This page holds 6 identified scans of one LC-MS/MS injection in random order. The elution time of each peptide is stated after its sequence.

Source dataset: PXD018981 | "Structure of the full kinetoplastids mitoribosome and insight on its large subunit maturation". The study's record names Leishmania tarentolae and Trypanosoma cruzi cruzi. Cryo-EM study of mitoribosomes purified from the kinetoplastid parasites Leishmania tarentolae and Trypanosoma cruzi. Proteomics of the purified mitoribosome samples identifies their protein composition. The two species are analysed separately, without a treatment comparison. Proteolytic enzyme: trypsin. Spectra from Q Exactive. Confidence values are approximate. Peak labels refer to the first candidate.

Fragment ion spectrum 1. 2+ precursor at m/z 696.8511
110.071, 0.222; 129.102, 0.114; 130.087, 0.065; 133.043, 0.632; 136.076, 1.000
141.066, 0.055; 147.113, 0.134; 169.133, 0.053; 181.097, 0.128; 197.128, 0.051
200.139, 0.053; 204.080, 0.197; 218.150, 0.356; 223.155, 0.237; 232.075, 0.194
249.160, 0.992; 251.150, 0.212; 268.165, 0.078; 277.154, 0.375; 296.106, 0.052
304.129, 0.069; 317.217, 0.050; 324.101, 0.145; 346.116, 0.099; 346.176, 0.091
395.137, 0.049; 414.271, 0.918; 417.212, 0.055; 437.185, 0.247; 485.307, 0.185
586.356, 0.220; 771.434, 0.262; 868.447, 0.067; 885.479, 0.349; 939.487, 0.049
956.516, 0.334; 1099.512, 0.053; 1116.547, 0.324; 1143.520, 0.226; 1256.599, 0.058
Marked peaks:
129.102  y1-H2O
130.087  y1-NH3
133.043  imm. C(cam)
136.076  imm. Y
147.113  y1
169.133  internal PV-CO
197.128  internal PV
200.139  y2-H2O
204.080  internal C[Carbamidomethyl]A-CO
218.150  y2
232.075  internal C[Carbamidomethyl]A
249.160  a2
268.165  internal APV
277.154  b2
296.106  internal YC[Carbamidomethyl]-CO
317.217  y3
324.101  internal YC[Carbamidomethyl]
346.116  internal C[Carbamidomethyl]AN
395.137  internal YC[Carbamidomethyl]A
414.271  y4
437.185  b3
485.307  y5
586.356  y6
771.434  y8
868.447  y9-NH3
885.479  y9
939.487  y10-NH3
956.516  y10
1099.512  y11-NH3
1116.547  y11
Proposed sequence: IYC[Carbamidomethyl]ANGQTAPVAK
Confidence in the match: 99%
Other possibilities: none found
Retention time: 49.3 min

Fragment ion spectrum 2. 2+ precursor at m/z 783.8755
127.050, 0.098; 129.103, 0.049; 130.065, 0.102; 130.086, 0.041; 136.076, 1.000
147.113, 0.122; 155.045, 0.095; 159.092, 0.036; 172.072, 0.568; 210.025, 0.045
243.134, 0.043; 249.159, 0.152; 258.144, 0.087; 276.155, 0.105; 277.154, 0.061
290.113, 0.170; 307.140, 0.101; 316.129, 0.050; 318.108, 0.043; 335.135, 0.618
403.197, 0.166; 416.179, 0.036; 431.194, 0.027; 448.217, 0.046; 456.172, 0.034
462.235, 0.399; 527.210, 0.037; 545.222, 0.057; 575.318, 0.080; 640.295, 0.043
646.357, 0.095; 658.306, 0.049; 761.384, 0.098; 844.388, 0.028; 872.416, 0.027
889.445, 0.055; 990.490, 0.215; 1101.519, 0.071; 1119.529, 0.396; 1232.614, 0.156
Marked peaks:
129.103  y1-H2O
130.086  y1-NH3
136.076  imm. Y
147.113  y1
155.045  b2-NH3
159.092  imm. W
172.072  b2
243.134  internal IE
249.159  internal YI-CO
258.144  y2-H2O
276.155  y2
277.154  internal YI
307.140  a3
316.129  internal WE
318.108  b3-NH3
335.135  b3
416.179  internal TQDA
431.194  b4-NH3
448.217  b4
462.235  y3
575.318  y4
646.357  y5
761.384  y6
872.416  y7-NH3
889.445  y7
990.490  y8
1101.519  y9-H2O
1119.529  y9
1232.614  y10
Proposed sequence: GNYIETQDAIWEK
Confidence in the match: 99%
Other possibilities: none found
Retention time: 104.9 min

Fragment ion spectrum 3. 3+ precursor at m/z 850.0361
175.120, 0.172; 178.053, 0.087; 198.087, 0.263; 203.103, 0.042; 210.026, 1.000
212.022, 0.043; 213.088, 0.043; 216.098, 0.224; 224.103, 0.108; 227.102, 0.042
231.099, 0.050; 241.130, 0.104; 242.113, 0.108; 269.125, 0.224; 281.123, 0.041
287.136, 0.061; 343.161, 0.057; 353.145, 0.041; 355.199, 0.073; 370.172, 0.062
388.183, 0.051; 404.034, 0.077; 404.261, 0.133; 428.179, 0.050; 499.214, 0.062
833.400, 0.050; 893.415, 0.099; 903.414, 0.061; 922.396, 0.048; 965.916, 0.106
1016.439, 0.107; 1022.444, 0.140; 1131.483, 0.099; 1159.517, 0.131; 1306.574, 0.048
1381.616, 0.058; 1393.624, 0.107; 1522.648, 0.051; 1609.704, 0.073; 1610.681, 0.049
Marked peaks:
175.120  y1
198.087  b3-H2O
203.103  internal TE-CO
213.088  internal TE-H2O
216.098  b3
231.099  internal TE
269.125  b4-H2O
287.136  b4
370.172  b5-H2O
388.183  b5
404.261  y3
499.214  b6-H2O
893.415  y7
922.396  y15 2+
965.916  y16 2+
1016.439  y17 2+
1022.444  y8
1131.483  y19 2+
1159.517  y9
1306.574  y10
1393.624  y11
1522.648  y12
1609.704  y13
Proposed sequence: GASATETSAYSESFHEMNEDTKR
Confidence in the match: 99%
Other possibilities: none found
Retention time: 77.0 min

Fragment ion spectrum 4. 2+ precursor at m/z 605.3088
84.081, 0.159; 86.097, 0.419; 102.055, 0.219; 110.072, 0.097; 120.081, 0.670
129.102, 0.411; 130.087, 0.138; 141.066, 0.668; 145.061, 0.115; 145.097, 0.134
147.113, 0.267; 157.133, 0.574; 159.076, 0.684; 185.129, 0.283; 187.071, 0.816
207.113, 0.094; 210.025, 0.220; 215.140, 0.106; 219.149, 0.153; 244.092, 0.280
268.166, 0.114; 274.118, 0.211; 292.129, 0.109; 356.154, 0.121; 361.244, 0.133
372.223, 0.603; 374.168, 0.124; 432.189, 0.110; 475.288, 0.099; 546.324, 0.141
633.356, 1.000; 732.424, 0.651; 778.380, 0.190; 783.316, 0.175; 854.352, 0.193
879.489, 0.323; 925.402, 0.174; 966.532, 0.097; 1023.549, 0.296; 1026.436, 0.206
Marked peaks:
84.081  imm. K-NH3
86.097  imm. L/I
102.055  imm. E
120.081  imm. F
129.102  y1-H2O
130.087  y1-NH3
145.061  internal GS
147.113  y1
159.076  a2
187.071  b2
215.140  internal TI
244.092  b3
274.118  internal GSF-H2O
292.129  internal GSF
361.244  y3
374.168  internal SANT
475.288  y4
546.324  y5
633.356  y6
732.424  y7
879.489  y8
966.532  y9
1023.549  y10
Proposed sequence: GEGSFVSANTIK
Confidence in the match: 99%
Other possibilities: none found
Retention time: 68.0 min

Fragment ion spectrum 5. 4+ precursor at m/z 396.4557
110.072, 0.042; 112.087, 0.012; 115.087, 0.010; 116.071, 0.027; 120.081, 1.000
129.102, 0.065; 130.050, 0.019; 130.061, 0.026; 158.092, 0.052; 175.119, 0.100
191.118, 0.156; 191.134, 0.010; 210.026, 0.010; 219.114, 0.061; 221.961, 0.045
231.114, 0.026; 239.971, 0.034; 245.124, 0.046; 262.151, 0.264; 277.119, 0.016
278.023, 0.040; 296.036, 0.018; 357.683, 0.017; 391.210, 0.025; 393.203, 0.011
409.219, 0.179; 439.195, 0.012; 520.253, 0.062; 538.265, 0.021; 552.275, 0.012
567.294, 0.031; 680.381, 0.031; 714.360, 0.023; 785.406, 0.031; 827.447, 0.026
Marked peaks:
110.072  imm. H
112.087  imm. R-NH3
120.081  imm. F
158.092  y1-NH3
175.119  y1
191.118  a2
219.114  b2
245.124  y2-NH3
262.151  y2
277.119  internal FE
357.683  b6 2+
391.210  y3-H2O
393.203  b7 2+
409.219  y3
439.195  internal TEHA
520.253  y4-H2O
538.265  y4
714.360  b6
785.406  b7
Proposed sequence: AFKTEHALFEFSR
Confidence in the match: 99%
Other possibilities: none found
Retention time: 94.2 min

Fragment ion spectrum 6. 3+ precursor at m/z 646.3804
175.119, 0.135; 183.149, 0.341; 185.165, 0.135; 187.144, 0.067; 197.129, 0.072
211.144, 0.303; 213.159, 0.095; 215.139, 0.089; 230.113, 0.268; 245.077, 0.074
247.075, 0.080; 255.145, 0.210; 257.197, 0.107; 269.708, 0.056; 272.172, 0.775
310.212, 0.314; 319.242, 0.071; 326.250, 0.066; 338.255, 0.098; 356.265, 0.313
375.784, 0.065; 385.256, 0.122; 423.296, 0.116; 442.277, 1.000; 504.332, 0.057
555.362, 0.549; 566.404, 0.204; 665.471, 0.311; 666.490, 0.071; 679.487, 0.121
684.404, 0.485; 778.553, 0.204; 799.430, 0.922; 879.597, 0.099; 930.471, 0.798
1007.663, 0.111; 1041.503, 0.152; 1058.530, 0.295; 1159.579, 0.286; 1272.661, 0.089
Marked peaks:
175.119  y1
183.149  internal PI-CO
185.165  internal IV-CO
187.144  internal LT-CO
197.129  internal VP
211.144  internal PI
213.159  internal IV
215.139  internal LT
230.113  internal TQ
245.077  internal DE
247.075  internal MD
255.145  y2-NH3
257.197  b2
272.172  y2
310.212  internal VPI
338.255  b3-H2O
356.265  b3
385.256  y3
423.296  internal PIVL
442.277  y4
504.332  b9 2+
555.362  y5
566.404  b5
665.471  b6
684.404  y6
778.553  b7
799.430  y7
879.597  b8
930.471  y8
1007.663  b9
1041.503  y9-NH3
1058.530  y9
1159.579  y10
1272.661  y11
Proposed sequence: KKVPIVLTQMDELGIPR
Confidence in the match: 99%
Other possibilities: none found
Retention time: 114.7 min